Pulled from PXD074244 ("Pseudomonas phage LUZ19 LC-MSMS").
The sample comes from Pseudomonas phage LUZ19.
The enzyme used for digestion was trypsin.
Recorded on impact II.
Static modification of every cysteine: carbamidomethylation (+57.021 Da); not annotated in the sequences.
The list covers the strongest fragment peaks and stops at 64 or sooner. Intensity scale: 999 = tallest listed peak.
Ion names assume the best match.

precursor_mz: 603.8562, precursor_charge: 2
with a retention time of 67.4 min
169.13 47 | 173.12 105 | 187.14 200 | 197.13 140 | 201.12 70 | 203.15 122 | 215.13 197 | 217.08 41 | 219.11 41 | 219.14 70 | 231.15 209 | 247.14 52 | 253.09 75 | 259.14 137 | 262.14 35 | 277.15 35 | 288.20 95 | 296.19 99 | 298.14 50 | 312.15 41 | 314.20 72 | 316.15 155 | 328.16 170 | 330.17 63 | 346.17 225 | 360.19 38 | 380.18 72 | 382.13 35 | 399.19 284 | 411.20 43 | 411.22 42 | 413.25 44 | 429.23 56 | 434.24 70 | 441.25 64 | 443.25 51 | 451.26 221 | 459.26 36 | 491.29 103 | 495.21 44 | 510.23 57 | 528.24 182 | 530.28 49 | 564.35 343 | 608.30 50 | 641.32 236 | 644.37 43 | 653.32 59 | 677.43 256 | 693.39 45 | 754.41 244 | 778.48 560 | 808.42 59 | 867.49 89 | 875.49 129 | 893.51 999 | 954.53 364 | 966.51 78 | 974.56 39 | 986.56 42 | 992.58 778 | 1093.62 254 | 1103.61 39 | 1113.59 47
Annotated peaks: 288.20 (y(2) +LR) | 451.26 (y(3) +Y) | 564.35 (y(4) +L) | 677.43 (y(5) +L) | 778.48 (y(6) +T) | 893.51 (y(7) +D) | 992.58 (y(8) +V) | 1093.62 (y(9) +T) | 314.20 (b(3) +LTV) | 429.23 (b(4) +D) | 530.28 (b(5) +T) | 434.24 (y(3)-NH3) | 875.49 (y(7)-H2O) | 974.56 (y(8)-H2O) | 197.13 (b(2)-H2O) | 296.19 (b(3)-H2O) | 411.22 (b(4)-H2O) | 277.15 (int. LY) | 298.14 (int. TVD-H2O) | 312.15 (int. DTL-H2O) | 316.15 (int. TVD) | 330.17 (int. DTL) | 443.25 (int. DTLL) | 491.29 (int. TLLY)
Likeliest peptide: LTVDTLLYLR (very high)
PTMs: none
Elemental formula: C56H95N13O16
Calculated monoisotopic mass: 1205.7020 Da
Precursor mass error: -3.4 ppm
Bonds covered: 8 of 9
Observed mass: 1205.698 Da
Peptide ends: one end was not made by the enzyme
Order not fixed by the main ion series: L9-R10